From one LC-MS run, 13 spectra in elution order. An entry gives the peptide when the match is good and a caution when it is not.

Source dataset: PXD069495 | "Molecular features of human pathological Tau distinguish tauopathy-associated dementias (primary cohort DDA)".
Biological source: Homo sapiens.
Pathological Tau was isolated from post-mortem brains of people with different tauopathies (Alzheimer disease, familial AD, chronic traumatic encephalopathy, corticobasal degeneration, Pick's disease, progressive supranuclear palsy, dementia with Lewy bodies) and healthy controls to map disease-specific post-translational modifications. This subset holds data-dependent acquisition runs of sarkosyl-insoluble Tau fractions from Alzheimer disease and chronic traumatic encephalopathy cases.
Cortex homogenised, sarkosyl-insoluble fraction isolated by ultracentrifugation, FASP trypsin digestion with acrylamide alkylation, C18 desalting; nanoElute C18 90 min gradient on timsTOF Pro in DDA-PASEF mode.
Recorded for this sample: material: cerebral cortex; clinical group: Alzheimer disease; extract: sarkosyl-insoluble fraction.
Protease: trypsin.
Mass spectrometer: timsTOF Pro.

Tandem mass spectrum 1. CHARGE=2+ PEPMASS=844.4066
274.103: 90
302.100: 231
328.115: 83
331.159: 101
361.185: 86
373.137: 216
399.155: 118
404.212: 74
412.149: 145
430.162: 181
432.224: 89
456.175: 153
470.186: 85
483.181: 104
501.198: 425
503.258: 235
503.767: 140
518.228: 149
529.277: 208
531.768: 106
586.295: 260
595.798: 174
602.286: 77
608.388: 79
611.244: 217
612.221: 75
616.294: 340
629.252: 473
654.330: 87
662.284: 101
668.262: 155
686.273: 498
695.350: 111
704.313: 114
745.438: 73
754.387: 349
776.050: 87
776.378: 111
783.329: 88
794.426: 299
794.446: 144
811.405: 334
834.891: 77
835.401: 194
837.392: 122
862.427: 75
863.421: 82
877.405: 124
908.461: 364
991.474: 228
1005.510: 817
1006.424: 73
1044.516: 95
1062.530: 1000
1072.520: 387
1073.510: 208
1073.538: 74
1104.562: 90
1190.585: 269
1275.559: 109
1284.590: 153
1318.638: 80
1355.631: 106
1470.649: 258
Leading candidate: GTVRPANDFNPDADAK (good)
Matched intensity: 17% | Organism: Homo sapiens | Order not shown by the fragments: G1-D8, F9-N10, P11-D12, A15-K16
Ion assignments: y4 = 404.212, y6 = 616.294, b8 = 811.405, precursor-H2O²⁺ = 835.401, y8 = 877.405, a10 = 1044.516, b10 = 1072.520, b12 = 1284.590, b13 = 1355.631, b14 = 1470.649

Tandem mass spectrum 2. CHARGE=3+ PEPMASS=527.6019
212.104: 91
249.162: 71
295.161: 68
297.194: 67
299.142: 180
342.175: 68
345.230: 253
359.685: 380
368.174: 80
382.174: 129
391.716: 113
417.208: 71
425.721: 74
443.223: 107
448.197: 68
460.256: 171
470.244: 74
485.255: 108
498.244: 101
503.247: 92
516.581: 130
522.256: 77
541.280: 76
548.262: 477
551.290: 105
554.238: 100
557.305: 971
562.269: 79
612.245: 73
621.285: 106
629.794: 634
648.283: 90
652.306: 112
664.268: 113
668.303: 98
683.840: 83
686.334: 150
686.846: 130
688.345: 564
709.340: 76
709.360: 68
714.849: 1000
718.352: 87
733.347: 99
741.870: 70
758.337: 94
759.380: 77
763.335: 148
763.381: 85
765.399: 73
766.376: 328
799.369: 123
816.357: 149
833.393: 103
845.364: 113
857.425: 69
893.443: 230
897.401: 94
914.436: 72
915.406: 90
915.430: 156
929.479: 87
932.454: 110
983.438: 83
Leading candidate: VDGHKDIQMPDGIR (firm)
Matched intensity: 28% | Organism: Homo sapiens | Order not shown by the fragments: V1-D2, G3-D6, G12-R14
Ion assignments: y3 = 345.230, y4-NH3 = 443.223, y4 = 460.256, int IQMP = 470.244, y5 = 557.305, b6 = 652.306, y12²⁺ = 683.840, y6 = 688.345, b7 = 765.399, y7-NH3 = 799.369, b8 = 893.443, y8 = 929.479

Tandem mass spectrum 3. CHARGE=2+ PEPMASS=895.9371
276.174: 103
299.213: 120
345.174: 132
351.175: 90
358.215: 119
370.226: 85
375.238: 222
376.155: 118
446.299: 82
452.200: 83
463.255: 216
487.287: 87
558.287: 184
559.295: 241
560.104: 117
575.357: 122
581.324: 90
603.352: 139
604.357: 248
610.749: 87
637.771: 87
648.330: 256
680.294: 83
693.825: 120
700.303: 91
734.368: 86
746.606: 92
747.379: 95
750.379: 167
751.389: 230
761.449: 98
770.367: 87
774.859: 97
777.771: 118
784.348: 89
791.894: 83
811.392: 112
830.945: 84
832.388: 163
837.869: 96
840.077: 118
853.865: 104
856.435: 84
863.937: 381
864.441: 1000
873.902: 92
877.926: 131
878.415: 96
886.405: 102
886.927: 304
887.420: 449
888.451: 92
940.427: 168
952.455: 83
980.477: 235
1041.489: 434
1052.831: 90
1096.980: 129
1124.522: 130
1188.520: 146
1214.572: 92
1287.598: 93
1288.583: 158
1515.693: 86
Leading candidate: KFVEVM[Oxidation]TEYNATQSK (firm)
Matched intensity: 44% | Organism: Homo sapiens | Order not shown by the fragments: K1-F2, N10-A11, T12-K15
Ion assignments: b2 = 276.174, y3-NH3 = 345.174, b3-NH3 = 358.215, b3 = 375.238, int EVM[Oxidation] = 376.155, y4 = 463.255, a5 = 575.357, b5 = 603.352, y6 = 648.330, y12-NH3²⁺ = 700.303, b6 = 750.379, b13-H2O²⁺ = 770.367, y7 = 811.392, precursor-CH4SO²⁺ = 863.937, precursor-H2O²⁺ = 886.927, precursor-NH3²⁺ = 887.420, y8 = 940.427, b8 = 980.477, y9 = 1041.489, y10-CH4SO = 1124.522, y10 = 1188.520, y11 = 1287.598, y13 = 1515.693

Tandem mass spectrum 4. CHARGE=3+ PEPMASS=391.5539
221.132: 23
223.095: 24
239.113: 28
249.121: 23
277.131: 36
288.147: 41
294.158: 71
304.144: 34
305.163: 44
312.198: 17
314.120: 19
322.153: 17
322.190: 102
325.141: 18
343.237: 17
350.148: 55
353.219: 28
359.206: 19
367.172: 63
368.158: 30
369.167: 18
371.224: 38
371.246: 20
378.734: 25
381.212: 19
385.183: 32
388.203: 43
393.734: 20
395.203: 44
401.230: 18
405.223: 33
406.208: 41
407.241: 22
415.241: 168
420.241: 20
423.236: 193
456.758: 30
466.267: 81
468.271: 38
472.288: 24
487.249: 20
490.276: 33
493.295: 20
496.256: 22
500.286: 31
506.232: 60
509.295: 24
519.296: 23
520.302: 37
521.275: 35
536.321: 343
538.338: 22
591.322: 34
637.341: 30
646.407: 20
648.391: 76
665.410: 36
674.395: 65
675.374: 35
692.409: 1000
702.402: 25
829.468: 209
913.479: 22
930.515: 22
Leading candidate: IHATLLEYGR (good)
Matched intensity: 22% | Organism: Homo sapiens | Order not shown by the fragments: I1-A3, L6-E7, Y8-R10
Ion assignments: b3 = 322.190, y3 = 395.203, b4-H2O = 405.223, b4 = 423.236, y4-H2O = 506.232, y9-H2O²⁺ = 521.275, b5 = 536.321, y5 = 637.341

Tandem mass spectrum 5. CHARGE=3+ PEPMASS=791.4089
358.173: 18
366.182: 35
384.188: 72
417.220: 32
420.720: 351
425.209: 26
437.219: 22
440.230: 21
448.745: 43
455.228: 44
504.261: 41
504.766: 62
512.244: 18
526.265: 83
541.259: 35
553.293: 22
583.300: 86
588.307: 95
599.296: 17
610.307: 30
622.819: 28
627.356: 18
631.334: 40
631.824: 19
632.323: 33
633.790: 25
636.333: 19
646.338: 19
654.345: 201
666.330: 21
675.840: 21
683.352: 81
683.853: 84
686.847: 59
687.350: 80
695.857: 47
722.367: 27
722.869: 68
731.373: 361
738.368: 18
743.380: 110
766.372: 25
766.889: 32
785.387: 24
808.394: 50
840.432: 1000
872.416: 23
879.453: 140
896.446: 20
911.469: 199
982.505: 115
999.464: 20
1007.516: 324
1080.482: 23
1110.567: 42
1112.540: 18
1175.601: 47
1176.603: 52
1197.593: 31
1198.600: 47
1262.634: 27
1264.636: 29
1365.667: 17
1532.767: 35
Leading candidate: LPSPTSAPQQPASQAAPPTQGQGR (good)
Matched intensity: 68% | Organism: Homo sapiens | Order not shown by the fragments: L1-S6, P8-Q9, P11-A12, P18-Q20, G21-R24
Ion assignments: int ASQA = 358.173, int SAPQ = 384.188, y4 = 417.220, y8²⁺ = 420.720, int PASQA = 455.228, int PTQGQ = 512.244, int PASQAA = 526.265, int PSPTSA = 541.259, b6 = 583.300, y12²⁺ = 599.296, b7-H2O = 636.333, b7 = 654.345, y14²⁺ = 683.352, y14²⁺ M+1 = 683.853, y15-H2O²⁺ = 738.368, y7 = 743.380, precursor-H2O³⁺ = 785.387, y8 = 840.432, b9 = 879.453, y9 = 911.469, y10 = 982.505, b10 = 1007.516, y11 = 1110.567, b12 = 1175.601, b12 M+1 = 1176.603, y12 = 1197.593, b13 = 1262.634, y14 = 1365.667, b16 = 1532.767

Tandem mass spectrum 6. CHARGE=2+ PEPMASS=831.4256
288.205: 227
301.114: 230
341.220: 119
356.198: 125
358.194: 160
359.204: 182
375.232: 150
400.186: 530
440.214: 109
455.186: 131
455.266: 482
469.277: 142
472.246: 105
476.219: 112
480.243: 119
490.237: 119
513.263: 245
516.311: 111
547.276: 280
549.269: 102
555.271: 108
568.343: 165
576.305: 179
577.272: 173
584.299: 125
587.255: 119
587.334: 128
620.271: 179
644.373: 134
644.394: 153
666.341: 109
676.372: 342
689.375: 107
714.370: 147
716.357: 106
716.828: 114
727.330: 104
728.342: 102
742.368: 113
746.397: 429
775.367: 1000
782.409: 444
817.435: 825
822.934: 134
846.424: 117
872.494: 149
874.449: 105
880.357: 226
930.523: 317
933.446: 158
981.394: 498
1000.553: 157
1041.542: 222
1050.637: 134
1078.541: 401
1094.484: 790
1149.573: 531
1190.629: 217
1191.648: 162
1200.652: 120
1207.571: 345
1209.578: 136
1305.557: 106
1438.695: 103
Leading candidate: NADVIAGFDDGVIVEK (good)
Matched intensity: 17% | Organism: Homo sapiens | Order not shown by the fragments: N1-D3, G7-F8, G11-K16
Ion assignments: b3 = 301.114, y3-NH3 = 358.194, b4 = 400.186, b5 = 513.263, b6 = 584.299, y6 = 644.394, y8 = 874.449, y10 = 1078.541, y11 = 1149.573

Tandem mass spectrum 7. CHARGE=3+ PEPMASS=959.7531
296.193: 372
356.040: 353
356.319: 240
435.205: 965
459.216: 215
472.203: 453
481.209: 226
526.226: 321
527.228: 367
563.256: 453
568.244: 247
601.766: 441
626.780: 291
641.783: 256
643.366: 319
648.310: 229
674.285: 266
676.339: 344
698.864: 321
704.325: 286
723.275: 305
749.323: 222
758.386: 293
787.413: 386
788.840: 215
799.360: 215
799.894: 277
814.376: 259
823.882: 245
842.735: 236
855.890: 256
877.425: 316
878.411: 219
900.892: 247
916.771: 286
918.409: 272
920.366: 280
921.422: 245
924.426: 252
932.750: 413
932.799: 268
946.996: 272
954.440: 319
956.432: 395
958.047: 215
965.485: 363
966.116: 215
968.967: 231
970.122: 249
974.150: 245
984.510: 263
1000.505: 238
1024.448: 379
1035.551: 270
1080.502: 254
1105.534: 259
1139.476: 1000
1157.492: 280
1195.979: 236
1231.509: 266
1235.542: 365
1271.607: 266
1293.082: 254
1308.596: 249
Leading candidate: EAQNTC[Propionamide]AMLTTFNEIDM[Oxidation]SNIQEMR (good)
Matched intensity: 27% | Organism: Homo sapiens | Order not shown by the fragments: E1-C6, A7-M8, L9-T11, F12-E14, S18-N19, E22-R24
Ion assignments: y3 = 435.205, int NEID = 472.203, b5-H2O = 526.226, y4 = 563.256, y10²⁺ = 626.780, y5 = 676.339, y7 = 877.425, b8 = 920.366, y8 = 1024.448, y18²⁺ = 1080.502, y9 = 1139.476, b11 = 1235.542

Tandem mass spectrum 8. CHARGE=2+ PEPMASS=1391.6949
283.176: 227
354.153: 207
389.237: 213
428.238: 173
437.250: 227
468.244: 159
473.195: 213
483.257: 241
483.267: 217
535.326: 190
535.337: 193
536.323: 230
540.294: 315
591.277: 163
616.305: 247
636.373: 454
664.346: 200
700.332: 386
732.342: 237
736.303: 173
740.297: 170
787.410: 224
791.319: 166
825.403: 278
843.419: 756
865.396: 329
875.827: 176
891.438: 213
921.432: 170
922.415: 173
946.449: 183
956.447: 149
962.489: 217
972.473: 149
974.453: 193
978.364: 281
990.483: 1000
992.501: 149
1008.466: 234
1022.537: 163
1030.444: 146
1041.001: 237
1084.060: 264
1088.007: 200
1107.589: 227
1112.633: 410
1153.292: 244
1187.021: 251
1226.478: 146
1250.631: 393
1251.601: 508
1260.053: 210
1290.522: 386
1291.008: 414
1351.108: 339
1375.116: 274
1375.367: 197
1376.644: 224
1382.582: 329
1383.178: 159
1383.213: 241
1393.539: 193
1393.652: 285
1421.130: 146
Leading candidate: GQLTTDQVFPYPSVLNEEQTQFLK (tentative)
Ion assignments: b5-H2O = 483.257, y4 = 535.326, b6 = 616.305, y5 = 636.373, b8-H2O = 825.403, b8 = 843.419, b9-H2O = 972.473, b9 = 990.483, y18²⁺ = 1084.060, precursor-NH3²⁺ = 1383.178

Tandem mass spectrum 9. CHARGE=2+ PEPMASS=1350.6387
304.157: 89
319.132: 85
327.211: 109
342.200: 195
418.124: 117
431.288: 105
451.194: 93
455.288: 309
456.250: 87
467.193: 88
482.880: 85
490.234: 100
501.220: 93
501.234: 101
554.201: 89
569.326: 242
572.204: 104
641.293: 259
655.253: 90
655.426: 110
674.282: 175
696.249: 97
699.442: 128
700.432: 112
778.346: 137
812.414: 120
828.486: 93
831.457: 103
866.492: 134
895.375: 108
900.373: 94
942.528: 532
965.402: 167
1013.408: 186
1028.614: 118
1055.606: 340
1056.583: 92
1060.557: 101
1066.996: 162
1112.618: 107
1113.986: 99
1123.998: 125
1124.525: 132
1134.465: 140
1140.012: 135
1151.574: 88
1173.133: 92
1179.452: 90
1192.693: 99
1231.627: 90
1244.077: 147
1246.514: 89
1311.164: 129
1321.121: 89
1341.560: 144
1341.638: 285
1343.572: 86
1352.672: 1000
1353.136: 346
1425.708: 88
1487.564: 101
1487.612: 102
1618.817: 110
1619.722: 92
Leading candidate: VIEINPYLLGTM[Oxidation]AGGAADC[Propionamide]SFWER (good)
Matched intensity: 27% | Organism: Homo sapiens | Order not shown by the fragments: V1-E3, P6-L8, M12-A17, D18-F21, E23-R24
Ion assignments: y2 = 304.157, b3 = 342.200, b4 = 455.288, y3 = 490.234, b5 = 569.326, b7-NH3 = 812.414, b8 = 942.528, y7 = 1013.408, b9 = 1055.606, b10 = 1112.618, precursor-H2O²⁺ = 1341.638, y13 = 1487.612

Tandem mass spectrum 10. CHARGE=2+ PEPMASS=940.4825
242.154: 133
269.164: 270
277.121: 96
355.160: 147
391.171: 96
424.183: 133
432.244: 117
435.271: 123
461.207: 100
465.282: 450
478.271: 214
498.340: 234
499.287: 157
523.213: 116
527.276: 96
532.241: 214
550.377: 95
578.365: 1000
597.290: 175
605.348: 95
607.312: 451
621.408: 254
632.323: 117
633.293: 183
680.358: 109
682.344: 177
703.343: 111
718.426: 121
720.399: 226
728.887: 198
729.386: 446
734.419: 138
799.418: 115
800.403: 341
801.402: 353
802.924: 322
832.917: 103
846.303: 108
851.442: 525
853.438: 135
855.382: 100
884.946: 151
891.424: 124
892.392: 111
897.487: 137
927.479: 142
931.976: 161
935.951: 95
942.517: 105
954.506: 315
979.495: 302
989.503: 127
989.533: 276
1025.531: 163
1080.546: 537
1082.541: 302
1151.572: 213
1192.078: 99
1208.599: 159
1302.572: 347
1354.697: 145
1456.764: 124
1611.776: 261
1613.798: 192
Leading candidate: FEFPEQLPLDEFLQK (good)
Matched intensity: 9% | Organism: Homo sapiens | Order not shown by the fragments: F1-E2, E5-L7, P8-K15
Ion assignments: b2 = 277.121, b3 = 424.183, y11²⁺ = 680.358, y12²⁺ = 728.887, b7 = 891.424, precursor-NH3²⁺ = 931.976, y8 = 989.533, y12 = 1456.764

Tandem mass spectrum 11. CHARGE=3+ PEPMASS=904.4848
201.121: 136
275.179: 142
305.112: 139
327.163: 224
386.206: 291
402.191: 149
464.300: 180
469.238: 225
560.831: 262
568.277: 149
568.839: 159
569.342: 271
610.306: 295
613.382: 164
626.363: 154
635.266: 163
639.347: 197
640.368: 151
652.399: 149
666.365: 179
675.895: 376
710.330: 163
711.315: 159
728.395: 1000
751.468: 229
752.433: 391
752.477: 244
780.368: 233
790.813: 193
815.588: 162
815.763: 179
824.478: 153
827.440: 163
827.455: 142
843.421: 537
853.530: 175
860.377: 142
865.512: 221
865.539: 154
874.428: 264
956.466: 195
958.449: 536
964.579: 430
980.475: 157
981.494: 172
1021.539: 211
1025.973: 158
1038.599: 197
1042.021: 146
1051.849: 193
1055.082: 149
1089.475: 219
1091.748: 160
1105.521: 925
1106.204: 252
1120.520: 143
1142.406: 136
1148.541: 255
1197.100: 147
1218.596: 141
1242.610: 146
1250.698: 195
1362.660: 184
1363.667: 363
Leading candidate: AAAPGTAVLLVTANVGSLFDDPENLQK (good)
Matched intensity: 37% | Organism: Homo sapiens | Order not shown by the fragments: A1-T6, A7-V8, T12-N14, G16-S17, P22-K27
Ion assignments: int VTAN = 386.206, b6 = 469.238, b8 = 639.347, y6 = 728.395, b9 = 752.433, y7 = 843.421, b10 = 865.512, y16²⁺ = 874.428, y8 = 958.449, b11 = 964.579, y9 = 1105.521, y10 = 1218.596, b14 = 1250.698, y12 = 1362.660

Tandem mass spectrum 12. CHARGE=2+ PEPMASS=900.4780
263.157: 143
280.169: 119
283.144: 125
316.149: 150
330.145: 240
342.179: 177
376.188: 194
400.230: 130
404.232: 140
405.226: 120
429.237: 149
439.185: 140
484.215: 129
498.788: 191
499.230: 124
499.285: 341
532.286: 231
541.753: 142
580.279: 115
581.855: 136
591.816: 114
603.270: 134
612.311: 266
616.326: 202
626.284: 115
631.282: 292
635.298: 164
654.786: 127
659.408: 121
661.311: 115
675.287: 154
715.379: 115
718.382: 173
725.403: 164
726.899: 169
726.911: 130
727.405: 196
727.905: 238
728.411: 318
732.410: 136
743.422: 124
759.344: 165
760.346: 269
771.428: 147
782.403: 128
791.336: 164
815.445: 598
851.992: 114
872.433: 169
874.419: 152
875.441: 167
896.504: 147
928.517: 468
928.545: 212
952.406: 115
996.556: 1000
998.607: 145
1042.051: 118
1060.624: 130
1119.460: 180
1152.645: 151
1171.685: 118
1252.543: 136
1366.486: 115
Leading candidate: [Acetyl]-AFSPWQILSPVQWAK (firm)
Matched intensity: 31% | Organism: Homo sapiens | Order not shown by the fragments: A1-S3, P4-W5, P10-V11, W13-K15
Ion assignments: b3-H2O = 330.145, y3 = 404.232, int SPWQ = 499.230, y4 = 532.286, b5 = 631.282, y12-NH3²⁺ = 718.382, y12²⁺ = 726.899, y12²⁺ M+1 = 727.405, y12²⁺ M+2 = 727.905, y6 = 728.411, b6 = 759.344, y7 = 815.445, b7 = 872.433, y8 = 928.517, y10-NH3 = 1152.645

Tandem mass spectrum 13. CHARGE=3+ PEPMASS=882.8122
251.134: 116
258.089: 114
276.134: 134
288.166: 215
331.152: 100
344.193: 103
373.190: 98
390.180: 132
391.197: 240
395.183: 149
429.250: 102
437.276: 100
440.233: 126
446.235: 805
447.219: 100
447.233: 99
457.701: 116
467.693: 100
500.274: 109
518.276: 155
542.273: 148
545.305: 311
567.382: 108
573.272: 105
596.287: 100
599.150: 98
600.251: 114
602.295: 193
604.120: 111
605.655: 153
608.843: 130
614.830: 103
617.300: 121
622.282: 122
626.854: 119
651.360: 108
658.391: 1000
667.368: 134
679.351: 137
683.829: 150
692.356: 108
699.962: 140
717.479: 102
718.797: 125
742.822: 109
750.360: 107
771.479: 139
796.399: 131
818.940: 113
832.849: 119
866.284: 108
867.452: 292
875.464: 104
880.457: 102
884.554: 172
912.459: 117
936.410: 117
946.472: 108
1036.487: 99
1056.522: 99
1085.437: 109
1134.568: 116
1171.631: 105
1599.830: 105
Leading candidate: NLYTQPVEAVLEEIYLLIVPSSR (good)
Matched intensity: 31% | Organism: Homo sapiens | Order not shown by the fragments: N1-Y3, T4-I14, P20-R23
Ion assignments: b3-H2O = 373.190, b3 = 391.197, y4 = 446.235, y5 = 545.305, b5-H2O = 602.295, y6 = 658.391, y7 = 771.479, y8 = 884.554, b14 = 1599.830